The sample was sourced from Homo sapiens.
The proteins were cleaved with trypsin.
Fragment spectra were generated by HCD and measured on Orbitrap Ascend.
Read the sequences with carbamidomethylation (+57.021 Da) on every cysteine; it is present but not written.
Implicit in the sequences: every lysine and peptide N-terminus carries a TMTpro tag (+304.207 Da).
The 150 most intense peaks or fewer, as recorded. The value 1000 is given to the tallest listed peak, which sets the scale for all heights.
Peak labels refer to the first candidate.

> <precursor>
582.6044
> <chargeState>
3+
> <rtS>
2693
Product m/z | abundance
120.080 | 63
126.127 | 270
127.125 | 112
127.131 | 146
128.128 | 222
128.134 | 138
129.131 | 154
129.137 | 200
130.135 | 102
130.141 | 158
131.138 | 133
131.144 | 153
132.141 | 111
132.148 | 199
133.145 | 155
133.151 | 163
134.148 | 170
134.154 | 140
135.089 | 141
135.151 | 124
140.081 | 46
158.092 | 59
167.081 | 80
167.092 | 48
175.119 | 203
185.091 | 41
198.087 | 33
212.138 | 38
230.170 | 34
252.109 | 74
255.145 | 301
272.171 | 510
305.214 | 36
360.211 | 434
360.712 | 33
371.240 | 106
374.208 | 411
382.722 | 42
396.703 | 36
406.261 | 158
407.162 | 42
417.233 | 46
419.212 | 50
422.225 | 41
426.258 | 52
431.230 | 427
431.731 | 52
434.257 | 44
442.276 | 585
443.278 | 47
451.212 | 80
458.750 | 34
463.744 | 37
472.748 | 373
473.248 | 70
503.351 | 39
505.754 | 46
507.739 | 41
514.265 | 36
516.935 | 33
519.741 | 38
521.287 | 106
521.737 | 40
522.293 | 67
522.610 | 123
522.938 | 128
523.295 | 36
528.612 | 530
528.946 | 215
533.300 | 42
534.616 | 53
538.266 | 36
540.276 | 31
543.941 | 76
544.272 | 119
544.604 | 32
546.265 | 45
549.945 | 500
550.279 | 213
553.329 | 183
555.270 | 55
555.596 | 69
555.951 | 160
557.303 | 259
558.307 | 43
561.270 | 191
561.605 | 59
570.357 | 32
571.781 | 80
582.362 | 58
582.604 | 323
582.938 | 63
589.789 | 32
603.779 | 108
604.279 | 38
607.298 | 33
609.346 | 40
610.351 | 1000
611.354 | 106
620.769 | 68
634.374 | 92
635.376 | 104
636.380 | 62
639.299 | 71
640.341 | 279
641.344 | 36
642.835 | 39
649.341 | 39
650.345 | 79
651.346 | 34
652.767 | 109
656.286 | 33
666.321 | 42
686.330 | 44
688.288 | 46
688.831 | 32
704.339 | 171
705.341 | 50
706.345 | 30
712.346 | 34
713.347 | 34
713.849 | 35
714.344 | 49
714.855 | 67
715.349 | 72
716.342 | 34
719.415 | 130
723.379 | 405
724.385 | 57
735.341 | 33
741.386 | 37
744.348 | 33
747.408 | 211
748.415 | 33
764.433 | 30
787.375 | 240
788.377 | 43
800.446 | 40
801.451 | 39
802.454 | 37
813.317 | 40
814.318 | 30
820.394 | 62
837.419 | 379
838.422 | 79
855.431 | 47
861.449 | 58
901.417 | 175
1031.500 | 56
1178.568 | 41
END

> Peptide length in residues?
It has 12 residues.

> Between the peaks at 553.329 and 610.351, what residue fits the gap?
The interval measures 57.022 and matches glycine (G), residue mass 57.021.

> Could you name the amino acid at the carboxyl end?
Arginine [R].

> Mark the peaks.
175.119 = y1 | 272.171 = y2 | 371.240 = y3 | 442.276 = y4 | 557.303 = y5 | 704.339 = y6 | 406.261 = b1 | 553.329 = b2 | 610.351 = b3 | 747.408 = b4 | 374.208 = b4(2+) | 861.449 = b5 | 431.230 = b5(2+) | 521.737 = b6(2+) | 652.767 = b8(2+) | 688.288 = b9(2+) | 158.092 = y1-NH3 | 255.145 = y2-NH3 | 540.276 = y5-NH3 | 640.341 = y6-CH4SO | 686.330 = y6-H2O | 787.375 = y7-H3PO4 | 901.417 = y8-H3PO4 | 451.212 = y8-H3PO4(2+) | 519.741 = y9-H3PO4(2+) | 422.225 = b5-H2O(2+) | 472.748 = b6-H3PO4(2+) | 546.265 = b7-H3PO4(2+) | 603.779 = b8-H3PO4(2+) | 639.299 = b9-H3PO4(2+) | 688.831 = b10-H3PO4(2+) | 719.415 = a4 | 549.945 = p-H3PO4(3+) | 561.270 = p-CH4SO(3+) | 582.604 = p(3+) | 252.109 = internal HN | 120.080 = imm(F) | 305.214 = tag ion | 126.127 = tag reporter | 127.125 = tag reporter | 127.131 = tag reporter | 128.128 = tag reporter | 128.134 = tag reporter | 129.131 = tag reporter | 129.137 = tag reporter | 130.135 = tag reporter | 130.141 = tag reporter | 131.138 = tag reporter | 131.144 = tag reporter | 132.141 = tag reporter | 132.148 = tag reporter | 133.145 = tag reporter | 133.151 = tag reporter | 134.148 = tag reporter | 134.154 = tag reporter | 135.151 = tag reporter | 431.731 = b5(2+) isotope | 443.278 = y4 isotope | 473.248 = b6-H3PO4(2+) isotope | 550.279 = p-H3PO4(3+) isotope | 558.307 = y5 isotope | 561.605 = p-CH4SO(3+) isotope | 582.938 = p(3+) isotope | 604.279 = b8-H3PO4(2+) isotope | 611.354 = b3 isotope | 641.344 = y6-CH4SO isotope | 705.341 = y6 isotope | 706.345 = y6 2nd isotope | 748.415 = b4 isotope | 788.377 = y7-H3PO4 isotope

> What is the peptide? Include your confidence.
TFGHNT(+79.97)M(+15.99)DAVPR [firm, 99%]

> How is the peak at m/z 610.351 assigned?
Ion: b3. m/z: 610.351. Corresponds to the first 3 residues (TFG), charge 1+.